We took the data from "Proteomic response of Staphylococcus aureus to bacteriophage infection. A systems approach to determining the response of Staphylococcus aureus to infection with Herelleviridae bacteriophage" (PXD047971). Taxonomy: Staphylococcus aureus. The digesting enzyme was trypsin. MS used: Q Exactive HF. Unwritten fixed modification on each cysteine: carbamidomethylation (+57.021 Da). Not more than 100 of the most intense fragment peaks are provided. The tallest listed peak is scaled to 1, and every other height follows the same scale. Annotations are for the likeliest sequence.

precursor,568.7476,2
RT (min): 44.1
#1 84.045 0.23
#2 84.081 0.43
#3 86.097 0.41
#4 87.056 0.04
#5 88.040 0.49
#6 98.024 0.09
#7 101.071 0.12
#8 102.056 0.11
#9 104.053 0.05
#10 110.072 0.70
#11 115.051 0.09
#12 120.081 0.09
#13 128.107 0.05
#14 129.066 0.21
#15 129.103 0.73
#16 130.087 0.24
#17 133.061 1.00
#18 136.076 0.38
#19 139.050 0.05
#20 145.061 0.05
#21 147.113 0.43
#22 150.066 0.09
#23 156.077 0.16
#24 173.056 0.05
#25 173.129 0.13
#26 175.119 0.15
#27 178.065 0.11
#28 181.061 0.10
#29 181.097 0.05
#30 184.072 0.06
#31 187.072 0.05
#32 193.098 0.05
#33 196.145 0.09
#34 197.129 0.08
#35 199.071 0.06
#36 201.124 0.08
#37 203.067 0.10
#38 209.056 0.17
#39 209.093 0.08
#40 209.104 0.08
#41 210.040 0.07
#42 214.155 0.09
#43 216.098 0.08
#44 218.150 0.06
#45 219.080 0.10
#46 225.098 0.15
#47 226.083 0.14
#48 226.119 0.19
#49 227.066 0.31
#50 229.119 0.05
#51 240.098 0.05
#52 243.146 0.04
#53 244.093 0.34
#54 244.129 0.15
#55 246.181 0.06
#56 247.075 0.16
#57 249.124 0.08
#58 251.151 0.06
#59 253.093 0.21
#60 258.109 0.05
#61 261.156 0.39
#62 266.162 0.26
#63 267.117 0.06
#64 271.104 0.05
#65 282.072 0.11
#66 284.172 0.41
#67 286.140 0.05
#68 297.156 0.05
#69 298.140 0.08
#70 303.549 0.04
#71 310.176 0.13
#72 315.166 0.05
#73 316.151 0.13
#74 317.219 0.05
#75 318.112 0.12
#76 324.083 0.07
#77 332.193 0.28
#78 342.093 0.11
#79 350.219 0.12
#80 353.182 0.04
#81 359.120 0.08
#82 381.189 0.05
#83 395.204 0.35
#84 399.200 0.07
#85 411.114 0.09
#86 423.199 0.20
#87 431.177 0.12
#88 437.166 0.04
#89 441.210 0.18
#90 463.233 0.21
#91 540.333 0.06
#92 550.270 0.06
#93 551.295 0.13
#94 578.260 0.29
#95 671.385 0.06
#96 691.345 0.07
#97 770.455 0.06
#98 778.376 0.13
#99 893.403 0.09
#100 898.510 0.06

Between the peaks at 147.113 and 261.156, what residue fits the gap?
A difference of 114.043 is observed; it matches asparagine (N), residue mass 114.043.

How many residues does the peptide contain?
Length: 10 residues.

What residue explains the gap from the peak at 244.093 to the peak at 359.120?
Gap 115.027: aspartate (D), residue mass 115.027.

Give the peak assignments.
147.113: y1+ +K; 261.156: y2+ +N; 332.193: y3+ +A; 463.233: y4+ +M; 578.260: y5+ +D; 691.345: y6+ +I; 778.376: y7+ +S; 893.403: y8+ +D; 244.093: b2+ +DQ; 359.120: b3+ +D; 129.103: y1-H2O+; 130.087: y1-NH3+; 243.146: y2-H2O+; 244.129: y2-NH3+; 315.166: y3-NH3+; 226.083: b2-H2O+; 227.066: b2-NH3+; 342.093: b3-NH3+; 88.040: a1+; 216.098: a2+; 298.140: internal-DSI-H2O; 316.151: internal-DSI; 318.112: internal-DMA; 431.177: internal-DSID; 84.045: Q-NH3 immonium; 84.081: K-NH3 immonium; 86.097: L/I immonium; 87.056: N immonium; 101.071: Q immonium; 104.053: M immonium

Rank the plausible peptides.
DQDSIDMANK
Estimated probability: 99%

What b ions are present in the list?
b2 and b3.

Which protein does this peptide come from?
Bifunctional purine biosynthesis protein PurH (purH, P67543), residues 468 to 477.

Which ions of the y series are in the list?
y1, y2, y3, y4, y5, y6, y7 and y8.

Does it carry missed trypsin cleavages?
No, none.